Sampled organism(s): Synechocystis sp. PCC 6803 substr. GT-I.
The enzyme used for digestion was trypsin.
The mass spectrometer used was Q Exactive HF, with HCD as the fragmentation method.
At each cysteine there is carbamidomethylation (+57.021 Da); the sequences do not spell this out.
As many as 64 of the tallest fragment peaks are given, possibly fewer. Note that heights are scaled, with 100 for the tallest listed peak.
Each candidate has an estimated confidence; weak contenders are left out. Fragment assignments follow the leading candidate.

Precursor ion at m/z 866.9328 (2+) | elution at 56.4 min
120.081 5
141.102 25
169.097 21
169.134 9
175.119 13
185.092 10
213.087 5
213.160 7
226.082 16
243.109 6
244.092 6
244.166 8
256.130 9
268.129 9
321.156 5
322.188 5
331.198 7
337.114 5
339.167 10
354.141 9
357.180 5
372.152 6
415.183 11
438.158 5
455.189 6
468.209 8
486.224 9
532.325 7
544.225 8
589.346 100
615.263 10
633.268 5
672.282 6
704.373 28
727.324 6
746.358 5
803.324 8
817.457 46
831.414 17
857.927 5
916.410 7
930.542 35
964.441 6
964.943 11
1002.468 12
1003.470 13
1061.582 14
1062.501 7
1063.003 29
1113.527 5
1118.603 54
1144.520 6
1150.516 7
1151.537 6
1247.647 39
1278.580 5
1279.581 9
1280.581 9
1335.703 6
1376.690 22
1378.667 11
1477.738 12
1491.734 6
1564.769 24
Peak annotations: 120.081 -> imm. F | 141.102 -> a2 | 169.097 -> b2 | 175.119 -> y1 | 185.092 -> int PS | 256.130 -> b3 | 322.188 -> y2 | 339.167 -> b4-H2O | 357.180 -> b4 | 415.183 -> int PSTE | 468.209 -> b5-H2O | 486.224 -> b5 | 532.325 -> y4 | 544.225 -> int PSTEE | 589.346 -> y5 | 615.263 -> b6 | 672.282 -> b7 | 704.373 -> y6 | 803.324 -> b8 | 817.457 -> y7 | 831.414 -> y15(2+) | 857.927 -> precursor-H2O(2+) | 916.410 -> b9 | 930.542 -> y8 | 1061.582 -> y9 | 1118.603 -> y10 | 1144.520 -> b11 | 1247.647 -> y11 | 1280.581 -> b13-H2O | 1376.690 -> y12 | 1477.738 -> y13 | 1564.769 -> y14
Candidates:
#1 APSTEEGMILDGPLFR (very high, 99%)
Mods: none
Explained intensity: 69%
Cleavages seen: 14 of 15
From protein: Sll1961 protein (sll1961, P73804)